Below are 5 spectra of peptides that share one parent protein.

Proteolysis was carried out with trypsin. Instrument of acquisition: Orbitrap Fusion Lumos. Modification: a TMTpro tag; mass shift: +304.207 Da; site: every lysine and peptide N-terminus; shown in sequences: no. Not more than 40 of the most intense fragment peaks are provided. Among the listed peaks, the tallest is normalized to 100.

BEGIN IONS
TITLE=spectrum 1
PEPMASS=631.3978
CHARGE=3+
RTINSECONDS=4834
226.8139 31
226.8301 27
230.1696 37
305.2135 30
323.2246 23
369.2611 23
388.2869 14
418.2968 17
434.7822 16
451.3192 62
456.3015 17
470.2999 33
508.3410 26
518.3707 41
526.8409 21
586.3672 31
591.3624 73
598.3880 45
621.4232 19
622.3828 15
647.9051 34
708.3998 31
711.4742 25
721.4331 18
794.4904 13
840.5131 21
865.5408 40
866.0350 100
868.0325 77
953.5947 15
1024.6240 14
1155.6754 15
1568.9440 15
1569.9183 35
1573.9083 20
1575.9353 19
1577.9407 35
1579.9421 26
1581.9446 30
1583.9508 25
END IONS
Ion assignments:
591.3624 b(5)++
451.3192 y(1)+
598.3880 y(2)+
647.9051 b(6)++
470.2999 b(3)++
305.2135 intact tag
711.4742 y(3)+
369.2611 b(1)++
526.8409 b(4)++
840.5131 y(4)+
721.4331 b(7)++
434.7822 b(2)++
953.5947 y(5)+
1155.6754 y(7)+
Match: KMALELFK (0.99)

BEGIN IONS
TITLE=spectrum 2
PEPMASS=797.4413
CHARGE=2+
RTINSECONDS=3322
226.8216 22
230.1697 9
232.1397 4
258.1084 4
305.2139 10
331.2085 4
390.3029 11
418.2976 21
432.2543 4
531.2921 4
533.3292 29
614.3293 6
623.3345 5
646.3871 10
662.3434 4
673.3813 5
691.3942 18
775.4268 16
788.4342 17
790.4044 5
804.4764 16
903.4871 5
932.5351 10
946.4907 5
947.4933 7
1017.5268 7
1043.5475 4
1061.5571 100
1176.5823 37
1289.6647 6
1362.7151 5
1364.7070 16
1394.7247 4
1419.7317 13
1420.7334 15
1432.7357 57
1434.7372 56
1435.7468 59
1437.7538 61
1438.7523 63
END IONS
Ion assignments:
1061.5571 y(10)+
1176.5823 y(11)+
533.3292 b(2)+
418.2976 b(1)+
691.3942 b(4)+
788.4342 parent-H2O++
804.4764 b(5)+
390.3029 a(1)+
932.5351 b(6)+
305.2139 intact tag
790.4044 y(7)+
903.4871 y(8)+
673.3813 b(4)-H2O+
662.3434 y(6)+
1043.5475 y(10)-H2O+
432.2543 y(4)+
331.2085 y(3)+
232.1397 y(2)+
Match: IN[Deamidated]GTLQETTVGR (0.99)

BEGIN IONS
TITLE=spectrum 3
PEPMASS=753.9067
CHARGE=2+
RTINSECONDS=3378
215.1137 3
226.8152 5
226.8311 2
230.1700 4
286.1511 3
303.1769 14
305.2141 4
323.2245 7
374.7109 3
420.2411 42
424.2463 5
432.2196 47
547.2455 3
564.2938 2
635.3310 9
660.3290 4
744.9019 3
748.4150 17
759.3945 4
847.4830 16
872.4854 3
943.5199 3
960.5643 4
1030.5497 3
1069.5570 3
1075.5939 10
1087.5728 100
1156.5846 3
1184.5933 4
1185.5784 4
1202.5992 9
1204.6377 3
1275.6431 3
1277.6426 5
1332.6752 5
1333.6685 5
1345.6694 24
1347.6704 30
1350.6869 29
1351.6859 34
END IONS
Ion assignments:
1087.5728 y(11)+
432.2196 y(4)+
420.2411 b(1)+
748.4150 b(5)+
847.4830 b(6)+
303.1769 y(3)+
1075.5939 b(8)+
635.3310 b(4)+
660.3290 y(6)+
759.3945 y(7)+
305.2141 intact tag
960.5643 b(7)+
547.2455 y(5)+
1204.6377 b(9)+
744.9019 parent-H2O++
872.4854 y(8)+
943.5199 y(9)+
1069.5570 y(11)-H2O+
1030.5497 y(10)+
286.1511 y(3)-NH3+
215.1137 y(2)-NH3+
564.2938 b(3)+
Match: N[Deamidated]GSALVIDEAGR (0.99)

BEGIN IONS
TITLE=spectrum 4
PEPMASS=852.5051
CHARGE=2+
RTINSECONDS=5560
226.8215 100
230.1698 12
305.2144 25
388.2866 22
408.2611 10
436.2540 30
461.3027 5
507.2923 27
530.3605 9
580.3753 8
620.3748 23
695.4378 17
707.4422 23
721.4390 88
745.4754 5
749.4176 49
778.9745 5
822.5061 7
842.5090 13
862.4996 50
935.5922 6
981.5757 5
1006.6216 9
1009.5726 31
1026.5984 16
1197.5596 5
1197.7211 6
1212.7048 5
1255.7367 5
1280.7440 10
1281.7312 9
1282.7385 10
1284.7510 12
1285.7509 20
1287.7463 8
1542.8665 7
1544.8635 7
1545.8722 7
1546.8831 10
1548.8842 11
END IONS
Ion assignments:
721.4390 b(7)++
862.4996 b(5)+
749.4176 b(4)+
1009.5726 b(6)+
436.2540 b(1)+
507.2923 b(2)+
305.2144 intact tag
620.3748 b(3)+
695.4378 y(3)+
842.5090 y(4)+
408.2611 a(1)+
530.3605 int(KP)
580.3753 int(FK)
822.5061 int(ELFK)
1197.7211 y(7)+
981.5757 a(6)+
Match: MALELFKPF (0.99)

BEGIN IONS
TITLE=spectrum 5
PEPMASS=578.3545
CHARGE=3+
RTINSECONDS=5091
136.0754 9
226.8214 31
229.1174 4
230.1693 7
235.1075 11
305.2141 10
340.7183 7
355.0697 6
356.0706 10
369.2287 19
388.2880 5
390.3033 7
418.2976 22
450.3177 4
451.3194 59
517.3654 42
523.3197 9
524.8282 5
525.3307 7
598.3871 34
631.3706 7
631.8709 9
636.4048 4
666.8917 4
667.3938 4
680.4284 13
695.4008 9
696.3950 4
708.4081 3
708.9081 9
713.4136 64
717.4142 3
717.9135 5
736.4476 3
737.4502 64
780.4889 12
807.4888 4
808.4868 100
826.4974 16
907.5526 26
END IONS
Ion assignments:
808.4868 b(5)+
713.4136 y(3)+
737.4502 b(4)+
451.3194 y(1)+
517.3654 b(2)+
598.3871 y(2)+
907.5526 b(6)+
418.2976 b(1)+
826.4974 y(4)+
680.4284 b(3)+
780.4889 a(5)+
305.2141 intact tag
136.0754 imm. Y
695.4008 y(3)-H2O+
390.3033 a(1)+
229.1174 int(LN[Deamidated])
Match: LVYGAVLN[Deamidated]FK (0.99)

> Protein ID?
DNA-directed RNA polymerase subunit beta' (rpoC, Q6MJ10).

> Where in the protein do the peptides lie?
KMALELFK (371-378), MALELFKPF (372-380), INGTLQETTVGR (552-563), NGSALVIDEAGR (965-976), LVYGAVLNFK (983-992).

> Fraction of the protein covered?
In residues: 44 of 1375, or 3%.